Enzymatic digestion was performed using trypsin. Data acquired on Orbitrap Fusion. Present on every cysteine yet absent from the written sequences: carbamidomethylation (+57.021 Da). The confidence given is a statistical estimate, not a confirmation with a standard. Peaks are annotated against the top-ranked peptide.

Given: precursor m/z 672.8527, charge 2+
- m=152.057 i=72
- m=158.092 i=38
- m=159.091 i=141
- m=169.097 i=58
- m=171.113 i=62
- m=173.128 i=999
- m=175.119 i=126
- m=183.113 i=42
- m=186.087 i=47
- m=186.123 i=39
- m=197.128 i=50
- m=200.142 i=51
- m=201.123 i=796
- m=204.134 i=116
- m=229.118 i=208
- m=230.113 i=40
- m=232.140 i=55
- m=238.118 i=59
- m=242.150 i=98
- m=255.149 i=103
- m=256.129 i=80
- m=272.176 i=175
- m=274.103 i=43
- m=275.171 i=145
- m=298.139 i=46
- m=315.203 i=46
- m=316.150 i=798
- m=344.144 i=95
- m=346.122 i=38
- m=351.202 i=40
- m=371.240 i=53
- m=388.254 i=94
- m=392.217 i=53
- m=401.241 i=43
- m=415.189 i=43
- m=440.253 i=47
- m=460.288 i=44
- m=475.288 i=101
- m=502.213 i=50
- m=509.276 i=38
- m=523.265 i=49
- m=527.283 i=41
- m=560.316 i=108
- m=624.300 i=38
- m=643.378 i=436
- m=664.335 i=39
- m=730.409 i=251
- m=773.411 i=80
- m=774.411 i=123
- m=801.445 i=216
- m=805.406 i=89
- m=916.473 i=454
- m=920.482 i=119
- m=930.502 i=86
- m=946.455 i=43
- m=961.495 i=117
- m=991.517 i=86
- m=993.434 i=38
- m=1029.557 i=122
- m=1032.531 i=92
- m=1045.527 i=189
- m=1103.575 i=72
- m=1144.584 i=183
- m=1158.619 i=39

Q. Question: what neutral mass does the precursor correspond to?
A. From (m/z − 1.00728) × 2 we get 1343.691 Da.

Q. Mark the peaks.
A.
| m/z | ion |
|---|---|
| 204.134 | y(2) +GK |
| 275.171 | y(3) +A |
| 388.254 | y(4) +L |
| 475.288 | y(5) +S |
| 643.378 | y(7) +PA |
| 730.409 | y(8) +S |
| 801.445 | y(9) +A |
| 916.473 | y(10) +D |
| 1029.557 | y(11) +I |
| 1144.584 | y(12) +D |
| 201.123 | b(2) +SL |
| 316.150 | b(3) +D |
| 186.123 | y(2)-H2O |
| 392.217 | y(9)-H2O²⁺ |
| 183.113 | b(2)-H2O |
| 298.139 | b(3)-H2O |
| 173.128 | a(2) |
| 664.335 | precursor-NH3²⁺ |
| 169.097 | int. PA |
| 229.118 | int. LD |
| 238.118 | int. ASP-H2O |
| 242.150 | int. LAG |
| 256.129 | int. ASP |
| 274.103 | int. DAS |
| 344.144 | int. DID |
| 440.253 | int. PASLA |

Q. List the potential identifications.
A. SLDIDASPASLAGK
Match confidence: 0.99

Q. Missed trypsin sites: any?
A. It has none.

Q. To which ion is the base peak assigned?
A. Peak m/z 173.128 -> a(2): the first 2 residues (SL), charge 1+, minus CO.

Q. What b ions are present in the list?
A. b2 and b3.